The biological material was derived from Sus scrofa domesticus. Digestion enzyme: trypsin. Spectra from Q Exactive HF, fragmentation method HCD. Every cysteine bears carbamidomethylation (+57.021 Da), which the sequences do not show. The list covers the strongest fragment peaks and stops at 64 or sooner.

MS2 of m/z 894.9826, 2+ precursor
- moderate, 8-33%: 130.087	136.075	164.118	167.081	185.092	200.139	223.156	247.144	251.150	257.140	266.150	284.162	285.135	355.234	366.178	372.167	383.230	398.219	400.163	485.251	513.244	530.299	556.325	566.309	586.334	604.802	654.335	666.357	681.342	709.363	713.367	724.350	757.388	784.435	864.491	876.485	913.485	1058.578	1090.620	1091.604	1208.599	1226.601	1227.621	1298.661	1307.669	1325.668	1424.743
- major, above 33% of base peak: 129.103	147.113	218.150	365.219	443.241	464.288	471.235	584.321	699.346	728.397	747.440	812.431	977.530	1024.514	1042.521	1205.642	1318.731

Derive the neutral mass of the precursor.
In daltons, 1787.951, from (m/z − 1.00728) × 2.

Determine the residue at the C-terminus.
Residue: lysine (K).

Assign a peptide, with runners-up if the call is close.
VSFHLDITEPSVVFAK
Assignment confidence: 0.99

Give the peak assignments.
  147.113 y1
  218.150 y2
  365.219 y3
  464.288 y4
  747.440 y7
  876.485 y8
  977.530 y9
  1090.620 y10
  1205.642 y11
  1318.731 y12
  728.397 y13^2
  471.235 b4
  584.321 b5
  699.346 b6
  812.431 b7
  913.485 b8
  1042.521 b9
  1226.601 b11
  1325.668 b12
  1424.743 b13
  129.103 y1-H2O
  130.087 y1-NH3
  200.139 y2-H2O
  566.309 b5-H2O
  681.342 b6-H2O
  1024.514 b9-H2O
  1208.599 b11-H2O
  604.802 b11-H2O^2
  1307.669 b12-H2O
  654.335 b12-H2O^2
  443.241 a4
  556.325 a5
  784.435 a7
  167.081 internal-PS-H2O
  185.092 internal-PS
  223.156 internal-HL-CO
  247.144 internal-VF
  251.150 internal-HL
  257.140 internal-FH-CO
  266.150 internal-PSV-H2O
  284.162 internal-PSV
  285.135 internal-FH
  366.178 internal-HLD
  372.167 internal-SFH
  383.230 internal-PSVV
  398.219 internal-FHL
  485.251 internal-SFHL
  513.244 internal-FHLD
  530.299 internal-PSVVF

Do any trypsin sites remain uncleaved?
The peptide contains none.